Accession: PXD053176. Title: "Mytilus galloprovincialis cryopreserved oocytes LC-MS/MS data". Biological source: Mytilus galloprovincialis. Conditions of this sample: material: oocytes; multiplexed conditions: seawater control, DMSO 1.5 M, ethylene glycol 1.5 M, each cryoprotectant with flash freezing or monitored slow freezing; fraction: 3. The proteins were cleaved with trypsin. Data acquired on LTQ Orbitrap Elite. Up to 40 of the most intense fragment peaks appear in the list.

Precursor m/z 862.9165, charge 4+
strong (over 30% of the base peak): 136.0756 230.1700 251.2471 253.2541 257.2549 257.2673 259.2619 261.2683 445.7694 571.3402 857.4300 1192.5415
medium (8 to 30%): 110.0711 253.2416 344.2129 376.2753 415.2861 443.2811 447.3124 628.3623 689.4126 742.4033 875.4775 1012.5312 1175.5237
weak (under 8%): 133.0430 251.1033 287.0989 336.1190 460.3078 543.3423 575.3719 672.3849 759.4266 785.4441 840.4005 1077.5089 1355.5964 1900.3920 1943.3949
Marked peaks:
m/z 376.2753: y1
m/z 447.3124: y2
m/z 575.3719: y3
m/z 689.4126: y4
m/z 875.4775: y6
m/z 1012.5312: y7
m/z 344.2129: b1
m/z 443.2811: b2
m/z 571.3402: b3
m/z 628.3623: b4
m/z 742.4033: b5
m/z 857.4300: b6
m/z 1077.5089: b8
m/z 1192.5415: b9
m/z 1355.5964: b10
m/z 672.3849: y4-NH3
m/z 840.4005: b6-NH3
m/z 1175.5237: b9-NH3
m/z 415.2861: a2
m/z 543.3423: a3
m/z 287.0989: internal GND
m/z 336.1190: internal DYG
m/z 110.0711: Imm-H
m/z 133.0430: Imm-C(cam)
m/z 136.0756: Imm-Y
m/z 230.1700: intact tag
Top candidate: [TMT6plex]-NVQGNDYGDYYC[Carbamidomethyl]TGK[TMT6plex]NEHGENQAK[TMT6plex] (99%)
Precursor error: +0.3 ppm
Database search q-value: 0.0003